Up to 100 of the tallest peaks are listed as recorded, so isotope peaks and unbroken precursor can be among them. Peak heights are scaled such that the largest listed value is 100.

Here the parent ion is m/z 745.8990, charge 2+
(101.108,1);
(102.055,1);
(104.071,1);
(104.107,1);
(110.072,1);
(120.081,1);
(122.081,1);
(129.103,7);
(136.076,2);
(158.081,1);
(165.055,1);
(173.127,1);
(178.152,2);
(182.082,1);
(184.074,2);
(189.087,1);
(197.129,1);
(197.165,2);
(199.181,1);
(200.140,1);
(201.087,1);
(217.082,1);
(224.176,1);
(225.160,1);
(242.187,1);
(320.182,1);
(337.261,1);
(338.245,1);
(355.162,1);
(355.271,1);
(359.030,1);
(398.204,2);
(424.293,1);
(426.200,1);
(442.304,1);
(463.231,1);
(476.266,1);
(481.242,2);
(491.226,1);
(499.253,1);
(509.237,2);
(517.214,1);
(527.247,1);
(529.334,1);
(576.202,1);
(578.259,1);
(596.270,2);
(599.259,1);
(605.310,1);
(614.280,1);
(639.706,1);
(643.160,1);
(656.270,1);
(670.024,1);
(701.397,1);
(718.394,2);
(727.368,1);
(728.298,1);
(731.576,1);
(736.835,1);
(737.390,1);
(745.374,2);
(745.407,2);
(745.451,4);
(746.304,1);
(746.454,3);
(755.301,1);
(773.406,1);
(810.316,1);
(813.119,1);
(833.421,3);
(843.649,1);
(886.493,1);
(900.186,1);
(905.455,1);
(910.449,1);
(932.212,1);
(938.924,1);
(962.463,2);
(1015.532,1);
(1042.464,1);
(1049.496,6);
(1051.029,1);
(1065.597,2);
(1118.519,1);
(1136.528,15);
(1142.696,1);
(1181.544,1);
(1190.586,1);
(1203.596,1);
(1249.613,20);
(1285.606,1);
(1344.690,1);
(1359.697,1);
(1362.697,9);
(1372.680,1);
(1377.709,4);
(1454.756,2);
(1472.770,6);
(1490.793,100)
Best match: KLLSSEDIEGMRL, probability 99%
Calculated monoisotopic mass: 1489.7810 Da; Bonds covered: 11 of 12; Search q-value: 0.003; Protein: Methionine aminopeptidase 1 (METAP1, P53582); Protein positions: 129-141; Species: Homo sapiens; Observed mass: 1489.783 Da
Assignments:
1490.793: parent
1249.613: y(11)
1136.528: y(10)
1362.697: y(12)
1049.496: y(9)
833.421: y(7)
718.394: y(6)
962.463: y(8)
745.407: a(7)
773.406: b(7)
355.271: b(3)
476.266: y(4)
337.261: b(3)-H2O
242.187: b(2)
737.390: parent-NH3^2+
1015.532: b(9)
1359.697: b(12)
1118.519: y(10)-H2O
605.310: y(5)
1203.596: b(11)
442.304: b(4)
225.160: b(2)-NH3
886.493: b(8)
101.108: a(1)
338.245: b(3)-NH3
1344.690: y(12)-H2O
224.176: b(2)-H2O
102.055: Imm-E
529.334: b(5)
424.293: b(4)-H2O

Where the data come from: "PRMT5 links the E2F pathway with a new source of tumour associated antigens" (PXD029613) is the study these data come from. The sample is from Homo sapiens. Conditions of this sample: strain: HCT116; material: colon cancer cells. The experiment did not involve protease digestion of the sample. MS used: Orbitrap Fusion Lumos.